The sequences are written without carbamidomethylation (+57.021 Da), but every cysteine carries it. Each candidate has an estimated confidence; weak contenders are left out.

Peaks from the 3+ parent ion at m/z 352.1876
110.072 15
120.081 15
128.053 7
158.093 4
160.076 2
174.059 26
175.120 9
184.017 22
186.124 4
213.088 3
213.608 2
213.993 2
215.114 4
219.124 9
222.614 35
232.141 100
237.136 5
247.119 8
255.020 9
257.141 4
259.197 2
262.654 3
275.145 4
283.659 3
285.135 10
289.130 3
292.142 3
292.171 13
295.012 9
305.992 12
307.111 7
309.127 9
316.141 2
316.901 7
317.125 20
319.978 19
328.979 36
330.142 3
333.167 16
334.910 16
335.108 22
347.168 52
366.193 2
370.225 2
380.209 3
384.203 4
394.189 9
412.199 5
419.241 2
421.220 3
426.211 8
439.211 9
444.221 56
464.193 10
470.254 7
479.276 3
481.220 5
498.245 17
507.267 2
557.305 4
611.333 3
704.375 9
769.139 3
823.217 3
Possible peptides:
* NVHFLPDGR, 0.99
Mods: none
Calculated mass: 1053.5356 Da
Error: +5.1 ppm
Share of listed intensity explained: 55%
Backbone bonds with an ion: 7 of 8
Protein match: LON peptidase N-terminal domain and RING finger protein 1 (LONRF1, Q17RB8)
Location: 628-636
Measured neutral mass: 1053.541 Da
Fragment matches:
| m/z | ion |
|---|---|
| 110.07 | Imm-H |
| 120.08 | Imm-F |
| 158.09 | y1-NH3 |
| 175.12 | y1 |
| 186.12 | a2 |
| 213.09 | internal PD |
| 213.61 | y4-H2O^2 |
| 215.11 | y2-NH3 |
| 222.61 | y4^2 |
| 232.14 | y2 |
| 237.14 | internal VH |
| 257.14 | internal HF-CO |
| 285.14 | internal HF |
| 330.14 | y3-NH3 |
| 333.17 | b3-H2O |
| 347.17 | y3 |
| 384.20 | internal VHF |
| 421.22 | y7^2 |
| 426.21 | y4-H2O |
| 444.22 | y4 |
| 470.25 | a4 |
| 481.22 | b4-NH3 |
| 498.25 | b4 |
| 557.31 | y5 |
| 611.33 | b5 |
| 704.38 | y6 |

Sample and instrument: The analysed material came from Homo sapiens. The proteins had been digested by trypsin. The fragments were produced by HCD.